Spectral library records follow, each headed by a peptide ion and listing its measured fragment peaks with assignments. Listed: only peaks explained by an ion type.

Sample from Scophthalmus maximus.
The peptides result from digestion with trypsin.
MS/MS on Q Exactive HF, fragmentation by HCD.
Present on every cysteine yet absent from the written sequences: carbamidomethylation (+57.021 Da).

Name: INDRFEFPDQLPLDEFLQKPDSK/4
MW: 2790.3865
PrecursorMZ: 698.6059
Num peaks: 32
120.081 518 Imm-F
129.102 124 y1-H2O+
147.113 95 y1+
166.086 88 y3-H2O++
183.149 149 internal-LP-CO
211.146 85 internal-LP
213.088 116 internal-PD
228.135 83 b2+
234.145 268 y2+
244.094 58 internal-DQ
326.171 97 internal-PLD
341.145 275 internal-PDQ
446.222 188 y4+
455.217 56 internal-PLDE
472.918 203 y12+++
574.320 98 y5+
602.280 66 internal-PLDEF
603.804 90 y10++
623.991 120 y16+++
631.794 93 b10++
702.380 113 y6+
708.872 999 y12++
765.414 136 y13++
775.373 326 b6+
894.447 104 a7+
922.440 643 b7+
935.487 113 y16++
962.527 75 y8+
1134.530 126 b9+
1206.600 100 y10+
1262.570 181 b10+
1416.731 125 y12+
Conf.: 99%